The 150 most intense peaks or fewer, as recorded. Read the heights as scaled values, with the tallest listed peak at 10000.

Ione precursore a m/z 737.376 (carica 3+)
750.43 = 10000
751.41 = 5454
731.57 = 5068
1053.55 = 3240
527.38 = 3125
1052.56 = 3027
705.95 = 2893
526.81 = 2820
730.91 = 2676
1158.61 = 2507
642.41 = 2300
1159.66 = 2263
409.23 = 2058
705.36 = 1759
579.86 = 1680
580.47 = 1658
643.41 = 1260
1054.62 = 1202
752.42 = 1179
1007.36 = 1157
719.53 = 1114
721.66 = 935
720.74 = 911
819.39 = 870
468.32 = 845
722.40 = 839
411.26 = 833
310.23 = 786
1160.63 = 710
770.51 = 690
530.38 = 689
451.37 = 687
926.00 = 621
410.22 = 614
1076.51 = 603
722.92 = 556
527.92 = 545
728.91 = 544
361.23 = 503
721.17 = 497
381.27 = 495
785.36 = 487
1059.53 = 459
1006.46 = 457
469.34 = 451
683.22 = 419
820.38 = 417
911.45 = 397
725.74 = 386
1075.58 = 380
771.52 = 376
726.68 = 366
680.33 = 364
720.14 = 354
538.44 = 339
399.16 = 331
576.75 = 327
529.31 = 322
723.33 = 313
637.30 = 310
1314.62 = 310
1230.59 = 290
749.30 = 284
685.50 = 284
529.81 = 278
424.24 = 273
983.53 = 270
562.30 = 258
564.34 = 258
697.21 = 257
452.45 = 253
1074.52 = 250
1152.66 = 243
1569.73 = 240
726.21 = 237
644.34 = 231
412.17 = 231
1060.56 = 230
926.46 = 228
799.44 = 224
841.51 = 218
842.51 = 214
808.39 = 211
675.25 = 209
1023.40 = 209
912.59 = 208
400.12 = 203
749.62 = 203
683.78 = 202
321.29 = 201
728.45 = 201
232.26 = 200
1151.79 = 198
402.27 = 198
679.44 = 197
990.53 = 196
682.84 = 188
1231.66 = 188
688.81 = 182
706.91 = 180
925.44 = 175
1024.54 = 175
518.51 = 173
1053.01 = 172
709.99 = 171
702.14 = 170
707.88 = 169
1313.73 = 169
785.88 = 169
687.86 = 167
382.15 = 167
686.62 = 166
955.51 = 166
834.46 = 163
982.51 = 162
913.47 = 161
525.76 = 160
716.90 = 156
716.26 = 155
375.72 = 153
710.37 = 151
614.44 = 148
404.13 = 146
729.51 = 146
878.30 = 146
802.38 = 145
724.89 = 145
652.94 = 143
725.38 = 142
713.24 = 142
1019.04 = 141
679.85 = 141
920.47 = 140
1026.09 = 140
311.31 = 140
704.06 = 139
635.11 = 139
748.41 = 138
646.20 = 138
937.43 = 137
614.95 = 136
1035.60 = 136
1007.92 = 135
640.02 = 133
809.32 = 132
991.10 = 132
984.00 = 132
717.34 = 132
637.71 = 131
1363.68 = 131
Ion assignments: 361.23 [y3] | 526.81 [y10++] | 562.30 [b2-H2O] | 579.86 [b8++] | 637.30 [b3] | 642.41 [y6] | 643.41 [y6 isotope] | 685.50 [b10++] | 730.91 [y14++] | 731.57 [precursor-H2O+++] | 750.43 [b4] | 751.41 [b4 isotope] | 770.51 [y7] | 771.52 [y7 isotope] | 819.39 [a5] | 841.51 [y8] | 1052.56 [y10] | 1059.53 [b7] | 1060.56 [b7 isotope] | 1158.61 [b8] | 1159.66 [b8 isotope]
Sequence: (tmtpro)-DC(cam)GLPPDVPNAQPALEGR
Assignment confidence: firm, 99%
Close rivals: none found
Modified residues: a TMTpro tag on the N-terminus and carbamidomethylation on C2 | Intensity explained: 45% | Protein: Complement decay-accelerating factor (CD55, P08174) | Protein positions: 35-52 | Taxon: Homo sapiens | Measured neutral mass: 2209.106 Da | Peptide ends: one end was not made by the enzyme

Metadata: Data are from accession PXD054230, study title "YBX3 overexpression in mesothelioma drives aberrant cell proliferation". The sample originates from Homo sapiens. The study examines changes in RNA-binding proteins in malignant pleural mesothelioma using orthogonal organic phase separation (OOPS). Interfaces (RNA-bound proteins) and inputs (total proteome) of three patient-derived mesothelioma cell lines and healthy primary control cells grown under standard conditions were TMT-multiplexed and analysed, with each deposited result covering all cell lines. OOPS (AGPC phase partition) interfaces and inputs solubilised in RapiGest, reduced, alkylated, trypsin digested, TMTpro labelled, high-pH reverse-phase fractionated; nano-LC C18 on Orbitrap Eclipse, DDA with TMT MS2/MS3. Conditions of this sample: material: cultured cells; extract: OOPS interface (RNA-bound proteins); mixed conditions: mesothelioma patient-derived cell lines 7T, 8T, 13T and healthy primary control cells. The peptides come from proteins digested with trypsin. Spectra were acquired by CID fragmentation. Fragments were measured at unit resolution, so match them within 0.5 m/z.